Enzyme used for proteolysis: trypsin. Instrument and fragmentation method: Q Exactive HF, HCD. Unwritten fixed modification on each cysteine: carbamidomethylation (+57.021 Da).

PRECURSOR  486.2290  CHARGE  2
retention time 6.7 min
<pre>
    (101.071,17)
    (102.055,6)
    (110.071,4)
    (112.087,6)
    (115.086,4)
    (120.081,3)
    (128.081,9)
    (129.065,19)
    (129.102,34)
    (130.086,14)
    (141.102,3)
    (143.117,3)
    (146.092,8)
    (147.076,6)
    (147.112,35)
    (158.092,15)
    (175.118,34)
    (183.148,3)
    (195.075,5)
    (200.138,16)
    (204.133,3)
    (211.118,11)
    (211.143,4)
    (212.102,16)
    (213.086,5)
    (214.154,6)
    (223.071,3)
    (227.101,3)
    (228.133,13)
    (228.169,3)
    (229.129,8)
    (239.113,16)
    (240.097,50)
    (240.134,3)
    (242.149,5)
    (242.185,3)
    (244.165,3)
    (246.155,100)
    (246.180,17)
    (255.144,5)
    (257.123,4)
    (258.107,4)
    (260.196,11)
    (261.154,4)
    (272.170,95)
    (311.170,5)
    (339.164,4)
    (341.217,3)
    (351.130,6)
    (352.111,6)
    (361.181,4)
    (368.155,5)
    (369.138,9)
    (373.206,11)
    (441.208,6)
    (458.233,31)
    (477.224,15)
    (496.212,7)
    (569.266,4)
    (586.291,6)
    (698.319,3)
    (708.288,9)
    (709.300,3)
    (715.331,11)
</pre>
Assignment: QQEQPDAR
Match probability: 99%
Calculated mass: 970.4468 Da; Mass error: -3.5 ppm; Matched intensity: 47%; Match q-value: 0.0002; Observed mass: 970.443 Da; Order not fixed by the main ion series: none
Fragment annotation: 175.118 (y1), 246.155 (y2), 361.181 (y3), 458.233 (y4), 586.291 (y5), 715.331 (y6), 257.123 (b2), 158.092 (y1-NH3), 441.208 (y4-NH3), 569.266 (y5-NH3), 239.113 (b2-H2O), 240.097 (b2-NH3), 368.155 (b3-H2O), 369.138 (b3-NH3), 496.212 (b4-H2O), 708.288 (b6-H2O), 101.071 (a1), 229.129 (a2), 477.224 (p-H2O^2+), 213.086 (internal PD), 258.107 (internal QE), 102.055 (immonium E), 112.087 (immonium R-NH3)